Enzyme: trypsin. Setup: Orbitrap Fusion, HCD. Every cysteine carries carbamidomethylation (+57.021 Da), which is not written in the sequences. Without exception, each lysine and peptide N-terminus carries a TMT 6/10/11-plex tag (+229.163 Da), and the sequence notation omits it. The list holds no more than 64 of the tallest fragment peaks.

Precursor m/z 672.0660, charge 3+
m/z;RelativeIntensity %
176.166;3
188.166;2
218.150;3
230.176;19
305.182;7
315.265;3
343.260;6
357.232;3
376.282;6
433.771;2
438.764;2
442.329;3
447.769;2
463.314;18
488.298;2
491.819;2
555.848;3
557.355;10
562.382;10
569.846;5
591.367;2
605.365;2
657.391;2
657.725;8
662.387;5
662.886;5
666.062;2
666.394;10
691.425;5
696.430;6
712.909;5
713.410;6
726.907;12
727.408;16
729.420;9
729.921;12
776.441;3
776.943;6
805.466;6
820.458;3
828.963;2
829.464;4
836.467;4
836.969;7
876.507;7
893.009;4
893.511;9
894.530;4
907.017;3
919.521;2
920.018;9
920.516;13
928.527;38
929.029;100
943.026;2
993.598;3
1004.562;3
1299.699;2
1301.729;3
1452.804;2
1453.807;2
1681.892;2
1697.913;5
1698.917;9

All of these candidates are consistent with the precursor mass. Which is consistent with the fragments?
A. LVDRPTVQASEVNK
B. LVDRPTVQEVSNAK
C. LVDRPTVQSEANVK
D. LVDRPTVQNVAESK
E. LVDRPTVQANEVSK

Which one? E, LVDRPTVQANEVSK. Matches among the b and y ions: 14 for A, 13 for B, 12 for C, 13 for D and 20 for E.

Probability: 99%
Assigned peaks:
m/z 376.282: y1
m/z 463.314: y2
m/z 562.382: y3
m/z 691.425: y4
m/z 805.466: y5
m/z 876.507: y6
m/z 438.764: y6++
m/z 1004.562: y7
m/z 1301.729: y10
m/z 729.420: y11++
m/z 836.467: y13++
m/z 343.260: b1
m/z 442.329: b2
m/z 557.355: b3
m/z 357.232: b4++
m/z 569.846: b8++
m/z 605.365: b9++
m/z 662.387: b10++
m/z 1452.804: b11
m/z 726.907: b11++
m/z 776.441: b12++
m/z 696.430: b4-NH3
m/z 894.530: b6-NH3
m/z 447.769: b6-NH3++
m/z 993.598: b7-NH3
m/z 315.265: a1
m/z 666.062: p-H2O+++
m/z 666.394: p-NH3+++
m/z 662.886: b10++ iso1
m/z 727.408: b11++ iso1
m/z 729.921: y11++ iso1
m/z 836.969: y13++ iso1
m/z 1453.807: b11 iso1